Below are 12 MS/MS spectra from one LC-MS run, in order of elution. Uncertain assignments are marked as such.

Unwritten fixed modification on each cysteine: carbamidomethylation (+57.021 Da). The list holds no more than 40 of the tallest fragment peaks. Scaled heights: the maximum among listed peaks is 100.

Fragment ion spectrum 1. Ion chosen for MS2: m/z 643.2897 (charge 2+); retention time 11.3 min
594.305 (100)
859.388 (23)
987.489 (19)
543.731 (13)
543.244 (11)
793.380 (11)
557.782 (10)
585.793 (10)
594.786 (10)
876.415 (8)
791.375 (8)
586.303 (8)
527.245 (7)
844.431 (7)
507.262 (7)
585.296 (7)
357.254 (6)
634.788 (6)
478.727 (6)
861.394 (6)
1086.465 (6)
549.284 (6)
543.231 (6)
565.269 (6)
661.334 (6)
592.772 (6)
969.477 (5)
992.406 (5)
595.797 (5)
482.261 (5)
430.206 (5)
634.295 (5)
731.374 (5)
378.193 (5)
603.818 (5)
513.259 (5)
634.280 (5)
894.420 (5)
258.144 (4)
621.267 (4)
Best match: TVKS(+79.97)EHETFK [very strong, 98%]
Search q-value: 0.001
Peak identities:
594.305 (100) (prec-H3PO4 2+)
859.388 (23) (y7-H3PO4)
987.489 (19) (y8-H3PO4)
543.731 (13) (unassigned)
543.244 (11) (unassigned)
793.380 (11) (b7-H3PO4)
557.782 (10) (unassigned)
585.793 (10) (unassigned)
594.786 (10) (unassigned)
876.415 (8) (unassigned)
791.375 (8) (unassigned)
586.303 (8) (unassigned)
527.245 (7) (unassigned)
844.431 (7) (unassigned)
507.262 (7) (unassigned)
585.296 (7) (unassigned)
357.254 (6) (unassigned)
634.788 (6) (prec-NH3 2+)
478.727 (6) (unassigned)
861.394 (6) (unassigned)
1086.465 (6) (unassigned)
549.284 (6) (unassigned)
543.231 (6) (y8 2+)
565.269 (6) (unassigned)
661.334 (6) (y5)
592.772 (6) (y9 2+)
969.477 (5) (unassigned)
992.406 (5) (b8)
595.797 (5) (unassigned)
482.261 (5) (unassigned)
430.206 (5) (y7-H3PO4 2+)
634.295 (5) (prec-H2O 2+)
731.374 (5) (unassigned)
378.193 (5) (unassigned)
603.818 (5) (unassigned)
513.259 (5) (unassigned)
634.280 (5) (unassigned)
894.420 (5) (b8-H3PO4)
258.144 (4) (unassigned)
621.267 (4) (unassigned)

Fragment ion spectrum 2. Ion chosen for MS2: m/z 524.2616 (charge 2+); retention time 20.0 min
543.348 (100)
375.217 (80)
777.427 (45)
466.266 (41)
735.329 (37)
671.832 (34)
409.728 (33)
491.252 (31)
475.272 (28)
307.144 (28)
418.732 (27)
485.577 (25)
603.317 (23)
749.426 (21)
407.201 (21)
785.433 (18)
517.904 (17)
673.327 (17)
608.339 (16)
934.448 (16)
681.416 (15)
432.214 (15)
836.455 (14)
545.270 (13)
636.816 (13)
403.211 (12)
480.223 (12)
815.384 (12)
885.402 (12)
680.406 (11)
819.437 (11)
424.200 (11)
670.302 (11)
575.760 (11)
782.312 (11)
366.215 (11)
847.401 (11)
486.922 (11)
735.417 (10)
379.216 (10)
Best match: LSS(+79.97)HPVLSK [very strong, 99%]
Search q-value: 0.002
Peak identities:
543.348 (100) (y5)
375.217 (80) (y7-H3PO4 2+)
777.427 (45) (unassigned)
466.266 (41) (unassigned)
735.329 (37) (unassigned)
671.832 (34) (unassigned)
409.728 (33) (unassigned)
491.252 (31) (unassigned)
475.272 (28) (prec-H3PO4 2+)
307.144 (28) (unassigned)
418.732 (27) (y8-H3PO4 2+)
485.577 (25) (unassigned)
603.317 (23) (b6-H3PO4)
749.426 (21) (y7-H3PO4)
407.201 (21) (b4-H3PO4)
785.433 (18) (unassigned)
517.904 (17) (unassigned)
673.327 (17) (unassigned)
608.339 (16) (unassigned)
934.448 (16) (y8)
681.416 (15) (unassigned)
432.214 (15) (unassigned)
836.455 (14) (y8-H3PO4)
545.270 (13) (unassigned)
636.816 (13) (unassigned)
403.211 (12) (unassigned)
480.223 (12) (unassigned)
815.384 (12) (unassigned)
885.402 (12) (unassigned)
680.406 (11) (y6)
819.437 (11) (unassigned)
424.200 (11) (y7 2+)
670.302 (11) (unassigned)
575.760 (11) (unassigned)
782.312 (11) (unassigned)
366.215 (11) (unassigned)
847.401 (11) (y7)
486.922 (11) (unassigned)
735.417 (10) (unassigned)
379.216 (10) (unassigned)

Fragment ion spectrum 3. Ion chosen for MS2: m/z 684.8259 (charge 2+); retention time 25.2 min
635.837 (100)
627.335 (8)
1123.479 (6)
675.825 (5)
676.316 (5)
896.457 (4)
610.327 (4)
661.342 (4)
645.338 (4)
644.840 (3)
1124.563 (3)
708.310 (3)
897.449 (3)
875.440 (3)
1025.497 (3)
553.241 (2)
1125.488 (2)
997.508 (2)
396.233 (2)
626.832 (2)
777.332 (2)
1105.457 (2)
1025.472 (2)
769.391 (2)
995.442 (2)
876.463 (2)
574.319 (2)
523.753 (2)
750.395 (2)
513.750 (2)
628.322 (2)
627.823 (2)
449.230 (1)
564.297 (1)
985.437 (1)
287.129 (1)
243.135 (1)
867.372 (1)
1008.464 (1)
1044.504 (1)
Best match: RGLS(+79.97)VDSAQEVK [very strong, 99%]
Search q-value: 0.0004
Peak identities:
635.837 (100) (prec-H3PO4 2+)
627.335 (8) (unassigned)
1123.479 (6) (b10)
675.825 (5) (prec-H2O 2+)
676.316 (5) (prec-NH3 2+)
896.457 (4) (b9-H3PO4)
610.327 (4) (b6-H3PO4)
661.342 (4) (y6)
645.338 (4) (unassigned)
644.840 (3) (unassigned)
1124.563 (3) (b11-H3PO4)
708.310 (3) (b6)
897.449 (3) (unassigned)
875.440 (3) (y8)
1025.497 (3) (b10-H3PO4)
553.241 (2) (b10-H2O 2+)
1125.488 (2) (unassigned)
997.508 (2) (unassigned)
396.233 (2) (b4-H3PO4)
626.832 (2) (unassigned)
777.332 (2) (b7-H2O)
1105.457 (2) (b10-H2O)
1025.472 (2) (unassigned)
769.391 (2) (unassigned)
995.442 (2) (unassigned)
876.463 (2) (unassigned)
574.319 (2) (y5)
523.753 (2) (unassigned)
750.395 (2) (unassigned)
513.750 (2) (unassigned)
628.322 (2) (unassigned)
627.823 (2) (unassigned)
449.230 (1) (unassigned)
564.297 (1) (unassigned)
985.437 (1) (unassigned)
287.129 (1) (unassigned)
243.135 (1) (unassigned)
867.372 (1) (unassigned)
1008.464 (1) (unassigned)
1044.504 (1) (unassigned)

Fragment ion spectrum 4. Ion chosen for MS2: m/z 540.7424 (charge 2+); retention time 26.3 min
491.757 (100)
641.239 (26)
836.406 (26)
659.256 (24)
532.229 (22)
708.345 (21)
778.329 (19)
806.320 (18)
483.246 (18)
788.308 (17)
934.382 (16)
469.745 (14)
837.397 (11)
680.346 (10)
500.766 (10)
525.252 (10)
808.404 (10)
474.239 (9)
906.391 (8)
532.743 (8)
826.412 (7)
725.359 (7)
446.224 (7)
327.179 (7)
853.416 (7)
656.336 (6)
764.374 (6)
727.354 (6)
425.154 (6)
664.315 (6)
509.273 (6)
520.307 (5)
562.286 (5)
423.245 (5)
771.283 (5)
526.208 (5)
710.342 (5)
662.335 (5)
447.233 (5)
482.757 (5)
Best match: RTS(+79.97)FSFQK [strong, 85%]; alternatively RT(+79.97)SFSFQK [very weak, 10%]
Peak identities for the first candidate:
491.757 (100) (prec-H3PO4 2+)
641.239 (26) (b5-H2O)
836.406 (26) (b7-H3PO4)
659.256 (24) (b5)
532.229 (22) (prec-NH3 2+)
708.345 (21) (b6-H3PO4)
778.329 (19) (a6)
806.320 (18) (b6)
483.246 (18) (unassigned)
788.308 (17) (b6-H2O)
934.382 (16) (b7)
469.745 (14) (unassigned)
837.397 (11) (unassigned)
680.346 (10) (unassigned)
500.766 (10) (unassigned)
525.252 (10) (unassigned)
808.404 (10) (unassigned)
474.239 (9) (b4-H3PO4)
906.391 (8) (a7)
532.743 (8) (unassigned)
826.412 (7) (y7-H3PO4)
725.359 (7) (y6-H3PO4)
446.224 (7) (unassigned)
327.179 (7) (b3-H3PO4)
853.416 (7) (unassigned)
656.336 (6) (y5)
764.374 (6) (unassigned)
727.354 (6) (unassigned)
425.154 (6) (b3)
664.315 (6) (unassigned)
509.273 (6) (y4)
520.307 (5) (unassigned)
562.286 (5) (unassigned)
423.245 (5) (unassigned)
771.283 (5) (unassigned)
526.208 (5) (unassigned)
710.342 (5) (unassigned)
662.335 (5) (unassigned)
447.233 (5) (unassigned)
482.757 (5) (unassigned)

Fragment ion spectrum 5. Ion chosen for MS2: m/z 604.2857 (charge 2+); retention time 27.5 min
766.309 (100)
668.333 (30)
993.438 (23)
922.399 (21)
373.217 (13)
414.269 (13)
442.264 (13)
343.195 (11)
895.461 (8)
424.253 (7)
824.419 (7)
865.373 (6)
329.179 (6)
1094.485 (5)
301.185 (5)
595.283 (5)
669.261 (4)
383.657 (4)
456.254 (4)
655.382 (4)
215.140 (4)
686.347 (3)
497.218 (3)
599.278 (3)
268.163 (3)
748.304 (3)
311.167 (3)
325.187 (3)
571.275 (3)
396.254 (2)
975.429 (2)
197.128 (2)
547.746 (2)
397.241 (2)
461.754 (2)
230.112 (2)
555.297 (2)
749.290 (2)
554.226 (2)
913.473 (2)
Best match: LTAGVPDT(+79.97)PTR [very strong, 98%]
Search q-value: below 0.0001
Peak identities:
766.309 (100) (y6)
668.333 (30) (y6-H3PO4)
993.438 (23) (y9)
922.399 (21) (y8)
373.217 (13) (y3)
414.269 (13) (a5)
442.264 (13) (b5)
343.195 (11) (b4)
895.461 (8) (y9-H3PO4)
424.253 (7) (b5-H2O)
824.419 (7) (y8-H3PO4)
865.373 (6) (y7)
329.179 (6) (internal TAGV)
1094.485 (5) (y10)
301.185 (5) (unassigned)
595.283 (5) (prec-H2O 2+)
669.261 (4) (y5)
383.657 (4) (y6 2+)
456.254 (4) (y4-H3PO4)
655.382 (4) (unassigned)
215.140 (4) (b2)
686.347 (3) (unassigned)
497.218 (3) (y9 2+)
599.278 (3) (unassigned)
268.163 (3) (b3-H2O)
748.304 (3) (y6-H2O)
311.167 (3) (unassigned)
325.187 (3) (b4-H2O)
571.275 (3) (y5-H3PO4)
396.254 (2) (unassigned)
975.429 (2) (y9-H2O)
197.128 (2) (b2-H2O)
547.746 (2) (y10 2+)
397.241 (2) (unassigned)
461.754 (2) (unassigned)
230.112 (2) (internal TAG)
555.297 (2) (prec-H3PO4 2+)
749.290 (2) (y6-NH3)
554.226 (2) (y4)
913.473 (2) (unassigned)

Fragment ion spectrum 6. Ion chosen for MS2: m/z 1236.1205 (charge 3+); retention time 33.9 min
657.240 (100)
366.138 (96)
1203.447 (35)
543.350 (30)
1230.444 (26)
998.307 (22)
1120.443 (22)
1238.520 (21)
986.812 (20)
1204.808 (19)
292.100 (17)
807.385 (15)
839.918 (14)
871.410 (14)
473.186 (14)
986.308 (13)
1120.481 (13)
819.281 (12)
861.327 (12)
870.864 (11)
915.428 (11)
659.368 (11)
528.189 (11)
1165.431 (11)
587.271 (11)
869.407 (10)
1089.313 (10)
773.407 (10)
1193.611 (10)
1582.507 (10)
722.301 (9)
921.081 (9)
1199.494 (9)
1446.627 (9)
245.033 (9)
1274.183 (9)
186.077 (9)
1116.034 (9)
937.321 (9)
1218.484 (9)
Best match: VDEEDS(+79.97)DEESHHDEM(+15.99)S(+79.97)EQEEELEDDPTVVK [very weak, 20%]; alternatively VDEEDSDEES(+79.97)HHDEM(+15.99)S(+79.97)EQEEELEDDPTVVK [very weak, 20%]; alternatively VDEEDS(+79.97)DEES(+79.97)HHDEM(+15.99)SEQEEELEDDPTVVK [very weak, 15%]
Peak identities for the first candidate:
657.240 (100) (b6-H3PO4)
366.138 (96) (unassigned)
1203.447 (35) (prec-H3PO4 3+)
543.350 (30) (y5)
1230.444 (26) (prec-NH3 3+)
998.307 (22) (unassigned)
1120.443 (22) (unassigned)
1238.520 (21) (unassigned)
986.812 (20) (unassigned)
1204.808 (19) (unassigned)
292.100 (17) (unassigned)
807.385 (15) (unassigned)
839.918 (14) (unassigned)
871.410 (14) (unassigned)
473.186 (14) (b4)
986.308 (13) (unassigned)
1120.481 (13) (unassigned)
819.281 (12) (unassigned)
861.327 (12) (unassigned)
870.864 (11) (unassigned)
915.428 (11) (unassigned)
659.368 (11) (unassigned)
528.189 (11) (unassigned)
1165.431 (11) (unassigned)
587.271 (11) (unassigned)
869.407 (10) (unassigned)
1089.313 (10) (unassigned)
773.407 (10) (y7)
1193.611 (10) (unassigned)
1582.507 (10) (b25 2+)
722.301 (9) (unassigned)
921.081 (9) (unassigned)
1199.494 (9) (unassigned)
1446.627 (9) (unassigned)
245.033 (9) (unassigned)
1274.183 (9) (unassigned)
186.077 (9) (unassigned)
1116.034 (9) (unassigned)
937.321 (9) (unassigned)
1218.484 (9) (unassigned)

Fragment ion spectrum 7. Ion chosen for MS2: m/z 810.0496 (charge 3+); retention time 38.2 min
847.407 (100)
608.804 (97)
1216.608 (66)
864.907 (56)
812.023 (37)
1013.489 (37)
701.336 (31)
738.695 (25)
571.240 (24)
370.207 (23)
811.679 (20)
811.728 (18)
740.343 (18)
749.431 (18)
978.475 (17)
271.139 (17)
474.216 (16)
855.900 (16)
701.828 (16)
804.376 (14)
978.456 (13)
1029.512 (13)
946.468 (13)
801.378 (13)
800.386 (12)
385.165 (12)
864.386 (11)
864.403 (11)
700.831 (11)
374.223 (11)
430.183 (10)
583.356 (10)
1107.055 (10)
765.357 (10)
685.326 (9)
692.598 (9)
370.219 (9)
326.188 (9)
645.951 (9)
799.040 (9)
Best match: SESVANLQAQPSLNSIHSS(+79.97)PGPK [weak, 40%]; alternatively SESVANLQAQPSLNSIHS(+79.97)SPGPK [very weak, 10%]; alternatively SESVANLQAQPSLNS(+79.97)IHSSPGPK [very weak, 5%]
Peak identities for the first candidate:
847.407 (100) (unassigned)
608.804 (97) (unassigned)
1216.608 (66) (unassigned)
864.907 (56) (unassigned)
812.023 (37) (unassigned)
1013.489 (37) (y19 2+)
701.336 (31) (b7)
738.695 (25) (unassigned)
571.240 (24) (b6-NH3)
370.207 (23) (unassigned)
811.679 (20) (unassigned)
811.728 (18) (unassigned)
740.343 (18) (unassigned)
749.431 (18) (unassigned)
978.475 (17) (unassigned)
271.139 (17) (unassigned)
474.216 (16) (b5)
855.900 (16) (y16-NH3 2+)
701.828 (16) (unassigned)
804.376 (14) (prec-NH3 3+)
978.456 (13) (unassigned)
1029.512 (13) (unassigned)
946.468 (13) (unassigned)
801.378 (13) (unassigned)
800.386 (12) (y15 2+)
385.165 (12) (b4-H2O)
864.386 (11) (unassigned)
864.403 (11) (y16 2+)
700.831 (11) (y13 2+)
374.223 (11) (unassigned)
430.183 (10) (unassigned)
583.356 (10) (unassigned)
1107.055 (10) (unassigned)
765.357 (10) (unassigned)
685.326 (9) (unassigned)
692.598 (9) (unassigned)
370.219 (9) (unassigned)
326.188 (9) (unassigned)
645.951 (9) (unassigned)
799.040 (9) (unassigned)

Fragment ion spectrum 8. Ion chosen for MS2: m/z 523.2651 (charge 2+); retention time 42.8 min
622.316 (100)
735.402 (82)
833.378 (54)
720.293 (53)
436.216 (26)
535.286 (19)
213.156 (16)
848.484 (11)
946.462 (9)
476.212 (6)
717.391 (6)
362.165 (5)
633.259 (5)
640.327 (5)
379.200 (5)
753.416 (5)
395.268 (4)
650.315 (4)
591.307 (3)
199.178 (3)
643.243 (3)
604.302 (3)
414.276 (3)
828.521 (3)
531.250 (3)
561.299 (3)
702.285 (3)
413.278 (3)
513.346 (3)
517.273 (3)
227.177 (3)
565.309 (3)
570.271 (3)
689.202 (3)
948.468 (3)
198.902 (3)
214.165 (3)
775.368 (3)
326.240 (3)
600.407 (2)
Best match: VLISVGS(+79.97)YK [very strong, 99%]
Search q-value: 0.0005
Peak identities:
622.316 (100) (y6-H3PO4)
735.402 (82) (y7-H3PO4)
833.378 (54) (y7)
720.293 (53) (y6)
436.216 (26) (y4-H3PO4)
535.286 (19) (y5-H3PO4)
213.156 (16) (b2)
848.484 (11) (y8-H3PO4)
946.462 (9) (y8)
476.212 (6) (unassigned)
717.391 (6) (unassigned)
362.165 (5) (unassigned)
633.259 (5) (y5)
640.327 (5) (unassigned)
379.200 (5) (y3-H3PO4)
753.416 (5) (unassigned)
395.268 (4) (b4-H2O)
650.315 (4) (unassigned)
591.307 (3) (unassigned)
199.178 (3) (unassigned)
643.243 (3) (unassigned)
604.302 (3) (unassigned)
414.276 (3) (unassigned)
828.521 (3) (unassigned)
531.250 (3) (unassigned)
561.299 (3) (unassigned)
702.285 (3) (y6-H2O)
413.278 (3) (b4)
513.346 (3) (unassigned)
517.273 (3) (unassigned)
227.177 (3) (unassigned)
565.309 (3) (unassigned)
570.271 (3) (unassigned)
689.202 (3) (unassigned)
948.468 (3) (unassigned)
198.902 (3) (unassigned)
214.165 (3) (unassigned)
775.368 (3) (unassigned)
326.240 (3) (b3)
600.407 (2) (unassigned)

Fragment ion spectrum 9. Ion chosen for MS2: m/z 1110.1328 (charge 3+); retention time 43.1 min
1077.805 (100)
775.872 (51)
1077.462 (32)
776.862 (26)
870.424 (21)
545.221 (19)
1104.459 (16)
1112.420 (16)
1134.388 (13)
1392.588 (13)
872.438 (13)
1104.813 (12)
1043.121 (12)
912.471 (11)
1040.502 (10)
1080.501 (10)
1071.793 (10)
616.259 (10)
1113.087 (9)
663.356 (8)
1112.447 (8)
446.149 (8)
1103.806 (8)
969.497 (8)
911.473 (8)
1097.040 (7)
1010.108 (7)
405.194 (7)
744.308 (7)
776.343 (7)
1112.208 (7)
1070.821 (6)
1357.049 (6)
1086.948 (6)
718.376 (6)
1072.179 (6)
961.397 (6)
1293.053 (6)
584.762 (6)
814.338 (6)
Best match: DSDQVAQS(+79.97)DGEES(+79.97)PAAEEQLLGEHIKEEK [strong, 90%]
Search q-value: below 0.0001
Peak identities:
1077.805 (100) (prec-H3PO4 3+ M+1)
775.872 (51) (unassigned)
1077.462 (32) (prec-H3PO4 3+)
776.862 (26) (unassigned)
870.424 (21) (unassigned)
545.221 (19) (b5)
1104.459 (16) (prec-NH3 3+)
1112.420 (16) (unassigned)
1134.388 (13) (unassigned)
1392.588 (13) (y24 2+)
872.438 (13) (unassigned)
1104.813 (12) (unassigned)
1043.121 (12) (unassigned)
912.471 (11) (y7)
1040.502 (10) (unassigned)
1080.501 (10) (unassigned)
1071.793 (10) (unassigned)
616.259 (10) (b6)
1113.087 (9) (unassigned)
663.356 (8) (unassigned)
1112.447 (8) (unassigned)
446.149 (8) (b4)
1103.806 (8) (unassigned)
969.497 (8) (y8)
911.473 (8) (unassigned)
1097.040 (7) (unassigned)
1010.108 (7) (unassigned)
405.194 (7) (y3)
744.308 (7) (b7)
776.343 (7) (unassigned)
1112.208 (7) (unassigned)
1070.821 (6) (unassigned)
1357.049 (6) (y23 2+)
1086.948 (6) (unassigned)
718.376 (6) (y12-NH3 2+)
1072.179 (6) (unassigned)
961.397 (6) (unassigned)
1293.053 (6) (y22 2+)
584.762 (6) (unassigned)
814.338 (6) (unassigned)

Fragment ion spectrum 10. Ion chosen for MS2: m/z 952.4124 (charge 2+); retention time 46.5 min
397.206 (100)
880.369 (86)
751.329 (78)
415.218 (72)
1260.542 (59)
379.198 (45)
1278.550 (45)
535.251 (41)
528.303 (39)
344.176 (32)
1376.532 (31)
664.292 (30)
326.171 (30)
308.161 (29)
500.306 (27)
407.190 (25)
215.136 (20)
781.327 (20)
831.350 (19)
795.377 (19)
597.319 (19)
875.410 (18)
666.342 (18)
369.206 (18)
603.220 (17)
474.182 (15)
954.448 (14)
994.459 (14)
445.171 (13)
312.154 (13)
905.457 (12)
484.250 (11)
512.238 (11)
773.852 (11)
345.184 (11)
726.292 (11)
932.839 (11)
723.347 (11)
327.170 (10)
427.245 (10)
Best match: EITALSS(+79.97)EIESEQEMK [moderate, 65%]; alternatively EITALS(+79.97)SEIESEQEMK [very weak, 35%]
Peak identities for the first candidate:
397.206 (100) (b4-H2O)
880.369 (86) (y7)
751.329 (78) (y6)
415.218 (72) (b4)
1260.542 (59) (unassigned)
379.198 (45) (unassigned)
1278.550 (45) (y11-H3PO4)
535.251 (41) (y4)
528.303 (39) (b5)
344.176 (32) (b3)
1376.532 (31) (y11)
664.292 (30) (y5)
326.171 (30) (b3-H2O)
308.161 (29) (unassigned)
500.306 (27) (a5)
407.190 (25) (y3)
215.136 (20) (a2)
781.327 (20) (unassigned)
831.350 (19) (y14 2+)
795.377 (19) (unassigned)
597.319 (19) (b6-H2O)
875.410 (18) (unassigned)
666.342 (18) (unassigned)
369.206 (18) (unassigned)
603.220 (17) (unassigned)
474.182 (15) (internal ESEQ)
954.448 (14) (unassigned)
994.459 (14) (unassigned)
445.171 (13) (unassigned)
312.154 (13) (unassigned)
905.457 (12) (unassigned)
484.250 (11) (unassigned)
512.238 (11) (unassigned)
773.852 (11) (unassigned)
345.184 (11) (unassigned)
726.292 (11) (unassigned)
932.839 (11) (unassigned)
723.347 (11) (unassigned)
327.170 (10) (unassigned)
427.245 (10) (unassigned)

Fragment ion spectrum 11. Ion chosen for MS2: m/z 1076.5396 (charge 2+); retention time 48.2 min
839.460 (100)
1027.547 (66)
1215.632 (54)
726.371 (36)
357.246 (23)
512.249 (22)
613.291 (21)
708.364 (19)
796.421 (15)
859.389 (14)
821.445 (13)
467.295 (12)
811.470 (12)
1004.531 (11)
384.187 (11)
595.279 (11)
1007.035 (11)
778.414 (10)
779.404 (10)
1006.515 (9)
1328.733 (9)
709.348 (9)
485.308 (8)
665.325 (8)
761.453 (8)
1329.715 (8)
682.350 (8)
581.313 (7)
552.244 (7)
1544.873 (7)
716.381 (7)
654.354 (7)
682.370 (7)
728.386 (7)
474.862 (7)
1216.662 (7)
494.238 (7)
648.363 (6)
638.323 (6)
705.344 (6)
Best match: AS(+79.97)DKQTLLPNDQLYQPLK [weak, 50%]; alternatively ASDKQT(+79.97)LLPNDQLYQPLK [weak, 45%]
Peak identities for the first candidate:
839.460 (100) (b8-H3PO4)
1027.547 (66) (prec-H3PO4 2+)
1215.632 (54) (y10)
726.371 (36) (b7-H3PO4)
357.246 (23) (y3)
512.249 (22) (b5-H3PO4)
613.291 (21) (b6-H3PO4)
708.364 (19) (unassigned)
796.421 (15) (unassigned)
859.389 (14) (unassigned)
821.445 (13) (unassigned)
467.295 (12) (y4-H2O)
811.470 (12) (unassigned)
1004.531 (11) (y8)
384.187 (11) (b4-H3PO4)
595.279 (11) (unassigned)
1007.035 (11) (unassigned)
778.414 (10) (unassigned)
779.404 (10) (unassigned)
1006.515 (9) (unassigned)
1328.733 (9) (y11)
709.348 (9) (unassigned)
485.308 (8) (y4)
665.325 (8) (unassigned)
761.453 (8) (y6)
1329.715 (8) (unassigned)
682.350 (8) (unassigned)
581.313 (7) (unassigned)
552.244 (7) (unassigned)
1544.873 (7) (unassigned)
716.381 (7) (unassigned)
654.354 (7) (unassigned)
682.370 (7) (unassigned)
728.386 (7) (unassigned)
474.862 (7) (unassigned)
1216.662 (7) (unassigned)
494.238 (7) (unassigned)
648.363 (6) (y5)
638.323 (6) (unassigned)
705.344 (6) (unassigned)

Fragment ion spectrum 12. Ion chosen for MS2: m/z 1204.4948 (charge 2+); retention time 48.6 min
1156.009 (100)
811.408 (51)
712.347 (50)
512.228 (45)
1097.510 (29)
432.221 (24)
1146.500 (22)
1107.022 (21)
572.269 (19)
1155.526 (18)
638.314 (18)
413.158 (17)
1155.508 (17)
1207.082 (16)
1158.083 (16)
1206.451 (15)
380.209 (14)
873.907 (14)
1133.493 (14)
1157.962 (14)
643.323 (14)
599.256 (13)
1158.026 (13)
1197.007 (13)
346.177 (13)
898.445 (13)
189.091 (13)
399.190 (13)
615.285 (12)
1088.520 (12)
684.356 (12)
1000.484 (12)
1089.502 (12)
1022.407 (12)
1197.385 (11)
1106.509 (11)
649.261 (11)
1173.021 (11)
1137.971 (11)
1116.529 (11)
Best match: HGSMVSLVSGAS(+79.97)GYSATSTSS(+79.97)FK [very weak, 15%]; alternatively HGSMVSLVSGASGYS(+79.97)ATSTSS(+79.97)FK [very weak, 15%]; alternatively HGSMVSLVSGAS(+79.97)GYSATSTS(+79.97)SFK [very weak, 10%]; alternatively HGSMVSLVSGASGYS(+79.97)ATSTS(+79.97)SFK [very weak, 10%]
Peak identities for the first candidate:
1156.009 (100) (unassigned)
811.408 (51) (b8)
712.347 (50) (b7)
512.228 (45) (b5)
1097.510 (29) (unassigned)
432.221 (24) (unassigned)
1146.500 (22) (unassigned)
1107.022 (21) (unassigned)
572.269 (19) (unassigned)
1155.526 (18) (unassigned)
638.314 (18) (y6-H3PO4)
413.158 (17) (b4)
1155.508 (17) (prec-H3PO4 2+)
1207.082 (16) (unassigned)
1158.083 (16) (unassigned)
1206.451 (15) (unassigned)
380.209 (14) (unassigned)
873.907 (14) (unassigned)
1133.493 (14) (unassigned)
1157.962 (14) (unassigned)
643.323 (14) (unassigned)
599.256 (13) (b6)
1158.026 (13) (unassigned)
1197.007 (13) (unassigned)
346.177 (13) (unassigned)
898.445 (13) (b9)
189.091 (13) (unassigned)
399.190 (13) (unassigned)
615.285 (12) (unassigned)
1088.520 (12) (unassigned)
684.356 (12) (unassigned)
1000.484 (12) (unassigned)
1089.502 (12) (unassigned)
1022.407 (12) (unassigned)
1197.385 (11) (unassigned)
1106.509 (11) (unassigned)
649.261 (11) (y5)
1173.021 (11) (unassigned)
1137.971 (11) (unassigned)
1116.529 (11) (unassigned)

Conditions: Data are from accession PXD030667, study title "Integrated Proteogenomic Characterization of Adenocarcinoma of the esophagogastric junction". Biological source: Homo sapiens. Tissue ground in liquid nitrogen, Triton X-100 lysis, TCA precipitation, trypsin digestion; IMAC phosphopeptide enrichment for phosphoproteome; nanoElute nanoLC on 25 cm C18 column, timsTOF Pro in PASEF mode. The protease used was trypsin.